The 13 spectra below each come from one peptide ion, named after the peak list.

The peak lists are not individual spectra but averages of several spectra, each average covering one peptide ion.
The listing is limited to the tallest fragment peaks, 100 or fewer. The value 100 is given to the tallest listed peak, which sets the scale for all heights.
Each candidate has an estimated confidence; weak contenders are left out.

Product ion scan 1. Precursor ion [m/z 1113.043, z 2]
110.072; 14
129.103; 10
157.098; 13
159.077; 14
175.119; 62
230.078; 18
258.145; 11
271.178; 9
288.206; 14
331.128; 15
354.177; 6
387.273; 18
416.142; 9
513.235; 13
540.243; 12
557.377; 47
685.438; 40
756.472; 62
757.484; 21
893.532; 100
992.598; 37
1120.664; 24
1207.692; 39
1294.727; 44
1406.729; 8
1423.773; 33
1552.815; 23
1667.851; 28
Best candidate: VGTNDADEESSQVHAQGLVIR 99%
Fragment matches:
  175.119 y1
  288.206 y2
  387.273 y3
  557.377 y5
  685.438 y6
  756.472 y7
  893.532 y8
  992.598 y9
  1120.664 y10
  1207.692 y11
  1294.727 y12
  1423.773 y13
  1552.815 y14
  1667.851 y15
  157.098 b2
  258.145 b3
  271.178 y2-NH3
  1406.729 y13-NH3
  354.177 b4-H2O
  540.243 b6-H2O
  129.103 a2
  159.077 int(GT)
  230.078 int(ND)
  331.128 int(TND)
  416.142 int(NDAD)
  110.072 imm H
  757.484 y7 isotope

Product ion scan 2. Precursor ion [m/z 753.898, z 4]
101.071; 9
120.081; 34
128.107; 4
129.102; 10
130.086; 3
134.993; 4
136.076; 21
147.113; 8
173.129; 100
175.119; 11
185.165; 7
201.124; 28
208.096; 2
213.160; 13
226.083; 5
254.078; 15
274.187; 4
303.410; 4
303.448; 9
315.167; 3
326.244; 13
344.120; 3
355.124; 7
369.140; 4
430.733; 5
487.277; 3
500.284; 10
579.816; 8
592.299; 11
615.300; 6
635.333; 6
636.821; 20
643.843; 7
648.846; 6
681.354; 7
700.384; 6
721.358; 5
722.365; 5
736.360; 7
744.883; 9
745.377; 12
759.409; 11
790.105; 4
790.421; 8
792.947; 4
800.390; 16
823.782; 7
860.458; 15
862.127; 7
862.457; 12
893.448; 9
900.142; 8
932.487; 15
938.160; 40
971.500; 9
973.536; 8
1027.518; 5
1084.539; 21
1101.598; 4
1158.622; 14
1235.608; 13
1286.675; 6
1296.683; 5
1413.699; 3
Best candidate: TVNNDTLTIREGDALLQGGALTGNGRVEK 90%
Fragment matches:
  147.113 y1
  759.409 y7
  860.458 y8
  430.733 y8++
  973.536 y9
  487.277 y9++
  1101.598 y11
  1158.622 y12
  579.816 y12++
  1286.675 y13
  643.843 y13++
  700.384 y14++
  790.105 y23+++
  823.782 y24+++
  862.127 y25+++
  900.142 y26+++
  938.160 y27+++
  201.124 b2
  315.167 b3
  129.102 y1-H2O
  130.086 y1-NH3
  635.333 y13-NH3++
  173.129 a2
  344.120 int(NND)
  500.284 int(TIRE)
  101.071 imm Q
  862.457 y25+++ isotope

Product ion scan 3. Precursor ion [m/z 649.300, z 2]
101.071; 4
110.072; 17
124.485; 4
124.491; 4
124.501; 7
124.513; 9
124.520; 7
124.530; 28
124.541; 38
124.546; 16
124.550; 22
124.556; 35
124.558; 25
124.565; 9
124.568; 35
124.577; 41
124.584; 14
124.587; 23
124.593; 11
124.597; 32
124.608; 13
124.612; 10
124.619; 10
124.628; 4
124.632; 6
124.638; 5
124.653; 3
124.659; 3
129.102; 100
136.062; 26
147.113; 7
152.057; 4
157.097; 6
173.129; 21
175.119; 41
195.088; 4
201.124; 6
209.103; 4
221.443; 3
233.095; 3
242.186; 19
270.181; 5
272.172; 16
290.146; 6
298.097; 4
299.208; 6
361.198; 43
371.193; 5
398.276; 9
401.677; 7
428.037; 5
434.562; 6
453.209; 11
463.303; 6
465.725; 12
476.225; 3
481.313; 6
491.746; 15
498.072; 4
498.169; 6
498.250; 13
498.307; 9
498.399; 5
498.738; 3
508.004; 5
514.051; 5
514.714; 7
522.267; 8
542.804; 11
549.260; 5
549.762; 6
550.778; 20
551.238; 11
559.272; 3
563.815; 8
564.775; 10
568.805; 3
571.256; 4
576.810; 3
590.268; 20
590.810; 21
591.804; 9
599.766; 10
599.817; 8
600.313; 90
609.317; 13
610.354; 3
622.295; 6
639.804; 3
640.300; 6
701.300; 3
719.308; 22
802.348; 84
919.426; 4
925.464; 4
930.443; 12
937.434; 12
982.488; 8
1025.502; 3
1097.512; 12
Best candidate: VGLKT(ph)EHYDR 99%
Fragment matches:
  175.119 y1
  290.146 y2
  453.209 y3
  590.268 y4
  719.308 y5
  514.714 y7++
  571.256 y8++
  599.766 y9++
  157.097 b2
  270.181 b3
  398.276 b4
  701.300 y5-H2O
  802.348 y6-H3PO4
  401.677 y6-H3PO4++
  930.443 y7-H3PO4
  465.725 y7-H3PO4++
  522.267 y8-H3PO4++
  550.778 y9-H3PO4++
  481.313 b5-H3PO4
  610.354 b6-H3PO4
  1025.502 b9-H3PO4
  129.102 a2
  242.186 a3
  600.313 precursor-H3PO4++
  640.300 precursor-H2O++
  299.208 int(GLK)
  110.072 imm H

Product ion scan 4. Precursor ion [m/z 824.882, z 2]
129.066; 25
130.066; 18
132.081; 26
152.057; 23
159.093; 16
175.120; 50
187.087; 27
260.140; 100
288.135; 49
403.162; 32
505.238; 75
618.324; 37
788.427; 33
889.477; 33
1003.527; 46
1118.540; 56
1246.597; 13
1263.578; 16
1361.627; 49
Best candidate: TWDQN(deam)NTGLIGTGDR 98%
Fragment matches:
  175.120 y1
  505.238 y5
  618.324 y6
  788.427 y8
  889.477 y9
  1003.527 y10
  1118.540 y11
  1246.597 y12
  1361.627 y13
  288.135 b2
  403.162 b3
  260.140 a2
  159.093 imm W

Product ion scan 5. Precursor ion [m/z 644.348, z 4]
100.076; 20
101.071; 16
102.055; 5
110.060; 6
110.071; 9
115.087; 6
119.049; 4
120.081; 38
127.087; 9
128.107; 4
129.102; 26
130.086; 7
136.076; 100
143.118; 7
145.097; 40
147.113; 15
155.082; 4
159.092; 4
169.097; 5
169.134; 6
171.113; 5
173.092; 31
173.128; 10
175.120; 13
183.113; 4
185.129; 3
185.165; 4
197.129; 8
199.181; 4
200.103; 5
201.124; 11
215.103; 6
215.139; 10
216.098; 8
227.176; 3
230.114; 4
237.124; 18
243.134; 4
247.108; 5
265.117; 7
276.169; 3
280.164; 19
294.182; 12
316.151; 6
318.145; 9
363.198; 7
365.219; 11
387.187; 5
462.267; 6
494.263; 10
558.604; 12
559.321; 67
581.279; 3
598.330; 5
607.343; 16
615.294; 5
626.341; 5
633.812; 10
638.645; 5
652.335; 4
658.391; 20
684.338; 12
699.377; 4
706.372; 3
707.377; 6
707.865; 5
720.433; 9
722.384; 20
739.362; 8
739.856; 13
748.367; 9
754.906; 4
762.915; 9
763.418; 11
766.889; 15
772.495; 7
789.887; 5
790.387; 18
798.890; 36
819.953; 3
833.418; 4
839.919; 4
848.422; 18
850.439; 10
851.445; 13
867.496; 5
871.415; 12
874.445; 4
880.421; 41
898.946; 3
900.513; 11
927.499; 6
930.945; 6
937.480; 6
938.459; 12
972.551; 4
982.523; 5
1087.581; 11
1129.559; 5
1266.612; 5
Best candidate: VDLNRPM(ox)KEILAQLSQYPVSTR 99%
Fragment matches:
  175.120 y1
  276.169 y2
  363.198 y3
  462.267 y4
  559.321 y5
  280.164 y5++
  722.384 y6
  850.439 y7
  937.480 y8
  215.103 b2
  598.330 b5
  762.915 b13++
  833.418 y7-NH3
  101.071 imm Q
  102.055 imm E
  136.076 imm Y
  763.418 b13++ isotope

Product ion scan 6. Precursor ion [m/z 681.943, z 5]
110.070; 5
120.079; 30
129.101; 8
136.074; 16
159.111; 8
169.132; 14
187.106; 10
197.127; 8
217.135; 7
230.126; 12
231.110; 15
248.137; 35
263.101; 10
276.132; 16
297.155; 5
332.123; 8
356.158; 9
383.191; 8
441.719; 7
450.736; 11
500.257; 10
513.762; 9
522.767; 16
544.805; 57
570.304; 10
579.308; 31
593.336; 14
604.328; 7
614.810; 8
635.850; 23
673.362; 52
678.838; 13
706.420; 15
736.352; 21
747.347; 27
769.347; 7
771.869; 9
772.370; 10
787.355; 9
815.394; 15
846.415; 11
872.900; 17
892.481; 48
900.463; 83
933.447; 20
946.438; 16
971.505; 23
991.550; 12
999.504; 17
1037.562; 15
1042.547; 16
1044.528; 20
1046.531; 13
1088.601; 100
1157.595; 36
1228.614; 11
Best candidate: VSVGDKTQTGALIMIFDSADGAADAAPAQAEEKK 90%
Fragment matches:
  604.328 y5
  900.463 y8
  450.736 y8++
  971.505 y9
  1042.547 y10
  1228.614 y12
  614.810 y12++
  678.838 y14++
  736.352 y15++
  771.869 y16++
  872.900 y18++
  946.438 y19++
  187.106 b2
  1044.528 b11
  522.767 b11++
  1157.595 b12
  579.308 b12++
  635.850 b13++
  129.101 y1-H2O
  513.762 b11-H2O++
  570.304 b12-H2O++
  159.111 a2
  263.101 int(FD)
  297.155 int(PAQ)
  120.079 imm F
  772.370 y16++ isotope

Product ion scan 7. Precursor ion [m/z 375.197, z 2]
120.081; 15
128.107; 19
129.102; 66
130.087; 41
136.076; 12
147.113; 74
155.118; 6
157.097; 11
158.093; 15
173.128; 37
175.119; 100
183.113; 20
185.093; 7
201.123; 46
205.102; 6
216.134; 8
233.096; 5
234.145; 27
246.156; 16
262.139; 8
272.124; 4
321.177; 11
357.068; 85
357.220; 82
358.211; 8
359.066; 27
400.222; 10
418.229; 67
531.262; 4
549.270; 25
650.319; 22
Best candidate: VTMPSSK 99%
Fragment matches:
  147.113 y1
  234.145 y2
  321.177 y3
  418.229 y4
  549.270 y5
  650.319 y6
  201.123 b2
  129.102 y1-H2O
  130.087 y1-NH3
  216.134 y2-H2O
  400.222 y4-H2O
  531.262 y5-H2O
  183.113 b2-H2O
  173.128 a2
  157.097 int(PS-CO)
  185.093 int(PS)
  205.102 int(TM-CO)
  233.096 int(TM)
  272.124 int(PSS)

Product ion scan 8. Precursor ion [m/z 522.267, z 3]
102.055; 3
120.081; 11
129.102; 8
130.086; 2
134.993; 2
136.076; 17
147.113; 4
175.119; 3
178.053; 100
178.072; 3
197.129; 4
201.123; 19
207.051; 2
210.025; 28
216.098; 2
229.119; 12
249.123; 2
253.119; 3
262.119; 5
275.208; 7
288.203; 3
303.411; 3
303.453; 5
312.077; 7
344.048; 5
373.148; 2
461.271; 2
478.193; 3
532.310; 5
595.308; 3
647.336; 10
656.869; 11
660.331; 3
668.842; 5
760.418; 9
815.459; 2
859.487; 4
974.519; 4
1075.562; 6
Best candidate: VEFNTDVLDAADKK 99%
Fragment matches:
  147.113 y1
  275.208 y2
  461.271 y4
  532.310 y5
  647.336 y6
  760.418 y7
  859.487 y8
  974.519 y9
  1075.562 y10
  595.308 y11++
  668.842 y12++
  229.119 b2
  129.102 y1-H2O
  130.086 y1-NH3
  660.331 y12-NH3++
  201.123 a2
  478.193 int(FNTD)
  102.055 imm E
  120.081 imm F

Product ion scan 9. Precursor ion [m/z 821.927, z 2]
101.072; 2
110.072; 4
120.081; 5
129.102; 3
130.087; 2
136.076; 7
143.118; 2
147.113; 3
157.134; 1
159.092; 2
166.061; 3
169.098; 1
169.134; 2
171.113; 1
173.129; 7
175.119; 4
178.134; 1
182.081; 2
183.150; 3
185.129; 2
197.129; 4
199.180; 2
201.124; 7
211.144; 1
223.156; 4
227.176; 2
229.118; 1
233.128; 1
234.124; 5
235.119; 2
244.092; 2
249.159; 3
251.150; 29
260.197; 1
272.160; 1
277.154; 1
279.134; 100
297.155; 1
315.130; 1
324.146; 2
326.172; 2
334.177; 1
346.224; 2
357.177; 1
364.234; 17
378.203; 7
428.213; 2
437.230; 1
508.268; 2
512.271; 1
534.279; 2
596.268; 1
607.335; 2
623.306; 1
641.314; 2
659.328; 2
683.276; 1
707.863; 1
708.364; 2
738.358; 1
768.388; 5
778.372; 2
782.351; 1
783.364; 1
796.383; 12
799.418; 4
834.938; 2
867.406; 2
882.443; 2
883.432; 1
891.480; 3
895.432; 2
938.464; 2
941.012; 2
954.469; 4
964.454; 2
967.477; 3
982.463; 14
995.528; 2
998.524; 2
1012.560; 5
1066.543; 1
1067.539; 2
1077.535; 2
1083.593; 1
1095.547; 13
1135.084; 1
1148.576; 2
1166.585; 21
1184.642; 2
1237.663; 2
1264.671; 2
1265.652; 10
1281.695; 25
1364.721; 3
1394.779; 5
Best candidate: TVVETEHWLAVVPY 99%
Fragment matches:
  182.081 y1
  279.134 y2
  378.203 y3
  201.124 b2
  659.328 b6
  796.383 b7
  982.463 b8
  1095.547 b9
  1166.585 b10
  1265.652 b11
  1364.721 b12
  512.271 b5-H2O
  641.314 b6-H2O
  778.372 b7-H2O
  964.454 b8-H2O
  1077.535 b9-H2O
  1148.576 b10-H2O
  173.129 a2
  768.388 a7
  954.469 a8
  1067.539 a9
  1237.663 a11
  143.118 int(AV-CO)
  157.134 int(LA-CO)
  169.134 int(VP-CO)
  171.113 int(AV)
  185.129 int(LA)
  197.129 int(VP)
  229.118 int(VE)
  324.146 int(HW)
  437.230 int(HWL)
  508.268 int(HWLA)
  110.072 imm H
  136.076 imm Y
  159.092 imm W

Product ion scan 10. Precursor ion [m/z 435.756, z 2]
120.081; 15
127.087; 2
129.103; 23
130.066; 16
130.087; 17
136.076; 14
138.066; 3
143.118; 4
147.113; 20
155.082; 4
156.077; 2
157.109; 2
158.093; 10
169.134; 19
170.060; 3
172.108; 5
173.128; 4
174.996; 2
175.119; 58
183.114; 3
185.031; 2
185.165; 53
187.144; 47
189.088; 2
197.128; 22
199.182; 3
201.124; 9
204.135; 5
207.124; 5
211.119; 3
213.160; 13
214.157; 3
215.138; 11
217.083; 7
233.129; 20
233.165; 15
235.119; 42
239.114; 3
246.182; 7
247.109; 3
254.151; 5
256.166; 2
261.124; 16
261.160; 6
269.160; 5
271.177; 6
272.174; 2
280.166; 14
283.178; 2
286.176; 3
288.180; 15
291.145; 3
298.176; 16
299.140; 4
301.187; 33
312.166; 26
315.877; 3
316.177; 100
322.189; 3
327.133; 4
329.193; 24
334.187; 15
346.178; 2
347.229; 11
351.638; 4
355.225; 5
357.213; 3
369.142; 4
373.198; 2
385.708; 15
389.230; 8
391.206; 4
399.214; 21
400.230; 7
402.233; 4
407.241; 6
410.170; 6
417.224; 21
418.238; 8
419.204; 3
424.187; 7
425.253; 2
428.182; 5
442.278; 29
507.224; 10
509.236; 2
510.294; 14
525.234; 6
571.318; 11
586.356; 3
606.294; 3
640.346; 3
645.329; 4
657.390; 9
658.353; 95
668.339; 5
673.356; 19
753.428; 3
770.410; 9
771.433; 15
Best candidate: VLSELPGR 99%
Fragment matches:
  175.119 y1
  329.193 y3
  442.278 y4
  571.318 y5
  658.353 y6
  771.433 y7
  213.160 b2
  157.109 y1-H2O
  158.093 y1-NH3
  312.166 y3-NH3
  425.253 y4-NH3
  640.346 y6-H2O
  753.428 y7-H2O
  185.165 a2

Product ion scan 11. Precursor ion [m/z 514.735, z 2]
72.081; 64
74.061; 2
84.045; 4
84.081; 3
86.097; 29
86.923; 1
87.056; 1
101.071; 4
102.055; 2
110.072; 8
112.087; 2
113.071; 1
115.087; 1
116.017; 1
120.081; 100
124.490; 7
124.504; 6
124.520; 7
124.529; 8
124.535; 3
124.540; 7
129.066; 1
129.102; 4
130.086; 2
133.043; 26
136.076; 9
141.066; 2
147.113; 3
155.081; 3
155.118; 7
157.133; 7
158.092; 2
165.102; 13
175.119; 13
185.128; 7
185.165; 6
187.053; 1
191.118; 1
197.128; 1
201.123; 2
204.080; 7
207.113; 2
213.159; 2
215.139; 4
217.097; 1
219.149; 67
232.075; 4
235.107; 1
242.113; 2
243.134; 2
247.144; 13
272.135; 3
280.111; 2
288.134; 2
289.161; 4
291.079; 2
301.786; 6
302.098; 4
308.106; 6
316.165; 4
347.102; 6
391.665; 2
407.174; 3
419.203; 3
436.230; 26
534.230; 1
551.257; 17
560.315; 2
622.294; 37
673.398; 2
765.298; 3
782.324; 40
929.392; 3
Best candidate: VFC(cam)ADFNR 99%
Fragment matches:
  175.119 y1
  289.161 y2
  436.230 y3
  551.257 y4
  622.294 y5
  782.324 y6
  391.665 y6++
  929.392 y7
  247.144 b2
  407.174 b3
  158.092 y1-NH3
  272.135 y2-NH3
  419.203 y3-NH3
  534.230 y4-NH3
  765.298 y6-NH3
  219.149 a2
  204.080 int(C(cam)A-CO)
  232.075 int(C(cam)A)
  280.111 int(FC(cam)-CO)
  308.106 int(FC(cam))
  347.102 int(C(cam)AD)
  72.081 imm V
  87.056 imm N
  112.087 imm R-NH3
  120.081 imm F
  133.043 imm C(cam)

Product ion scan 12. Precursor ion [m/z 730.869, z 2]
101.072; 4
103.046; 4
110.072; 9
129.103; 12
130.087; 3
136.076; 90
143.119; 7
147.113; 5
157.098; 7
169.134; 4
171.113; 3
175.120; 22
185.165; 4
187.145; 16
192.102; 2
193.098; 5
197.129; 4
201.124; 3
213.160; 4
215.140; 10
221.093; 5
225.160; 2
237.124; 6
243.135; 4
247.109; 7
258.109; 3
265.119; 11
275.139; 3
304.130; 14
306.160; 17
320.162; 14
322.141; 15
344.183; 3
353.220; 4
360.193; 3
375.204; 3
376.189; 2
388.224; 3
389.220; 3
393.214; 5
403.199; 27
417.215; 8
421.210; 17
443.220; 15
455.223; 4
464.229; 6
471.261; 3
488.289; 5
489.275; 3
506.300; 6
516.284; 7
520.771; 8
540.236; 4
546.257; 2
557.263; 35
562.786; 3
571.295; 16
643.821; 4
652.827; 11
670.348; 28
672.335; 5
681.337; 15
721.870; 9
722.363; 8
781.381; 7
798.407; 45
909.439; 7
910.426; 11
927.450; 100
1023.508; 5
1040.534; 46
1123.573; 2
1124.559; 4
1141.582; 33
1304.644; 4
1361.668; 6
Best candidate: VGYTIEQINHMR 99%
Fragment matches:
  175.120 y1
  306.160 y2
  443.220 y3
  557.263 y4
  670.348 y5
  798.407 y6
  927.450 y7
  464.229 y7++
  1040.534 y8
  520.771 y8++
  1141.582 y9
  571.295 y9++
  1304.644 y10
  652.827 y10++
  1361.668 y11
  681.337 y11++
  157.098 b2
  320.162 b3
  421.210 b4
  643.821 b11++
  540.236 y4-NH3
  781.381 y6-NH3
  909.439 y7-H2O
  910.426 y7-NH3
  455.223 y7-H2O++
  1023.508 y8-NH3
  1123.573 y9-H2O
  1124.559 y9-NH3
  562.786 y9-NH3++
  672.335 y11-H2O++
  403.199 b4-H2O
  516.284 b5-H2O
  129.103 a2
  393.214 a4
  721.870 precursor-H2O++
  722.363 precursor-NH3++
  187.145 int(TI-CO)
  193.098 int(GY-CO)
  197.129 int(TI-H2O)
  215.140 int(TI)
  221.093 int(GY)
  237.124 int(YT-CO)
  243.135 int(IE)
  247.109 int(YT-H2O)
  258.109 int(EQ)
  265.119 int(YT)
  304.130 int(GYT-H2O)
  322.141 int(GYT)
  344.183 int(TIE)
  101.072 imm Q
  110.072 imm H
  136.076 imm Y

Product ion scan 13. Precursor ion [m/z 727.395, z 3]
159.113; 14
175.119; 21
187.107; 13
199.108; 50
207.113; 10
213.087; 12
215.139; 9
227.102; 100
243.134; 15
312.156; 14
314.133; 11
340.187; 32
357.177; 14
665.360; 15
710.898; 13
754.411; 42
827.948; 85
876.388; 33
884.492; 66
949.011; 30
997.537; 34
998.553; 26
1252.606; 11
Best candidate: VSPEIFSTSLRYEQLLAAR 90%
Fragment matches:
  175.119 y1
  710.898 y12++
  754.411 y13++
  827.948 y14++
  884.492 y15++
  949.011 y16++
  997.537 y17++
  665.360 y17+++
  187.107 b2
  159.113 a2
  199.108 int(PE-CO)
  215.139 int(EI-CO)
  227.102 int(PE)
  243.134 int(EI)
  314.133 int(SPE)
  340.187 int(PEI)

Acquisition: The sample analysed here came from Escherichia coli. The fragmentation method was HCD.